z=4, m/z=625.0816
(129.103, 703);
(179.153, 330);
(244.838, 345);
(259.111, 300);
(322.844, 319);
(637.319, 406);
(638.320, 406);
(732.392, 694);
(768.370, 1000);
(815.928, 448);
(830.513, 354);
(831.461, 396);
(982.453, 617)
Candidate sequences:
#1 DKIFDLVVEKQSIDVMDDFLK [0.90]
Modifications: none
Precursor mass error: +6.0 ppm
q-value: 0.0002
Protein match: Uncharacterized protein (SAMN02745219_03056, A0A1M6L4V5)
Precursor neutral mass: 2496.297 Da
Labelled peaks:
129.103,y1-H2O
637.319,y5
732.392,b6
831.461,b7
982.453,y8

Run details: Sample: Desulfofundulus sp. TPOSR. Sample conditions: strain: TPOSR (DSM 110707); genome: GCF_011393055.1; material: cells; treatment: lactate (20 mM) as electron donor; time: mid-exponential phase. The peptides result from digestion with trypsin. Acquisition: HCD on Orbitrap Exploris 480.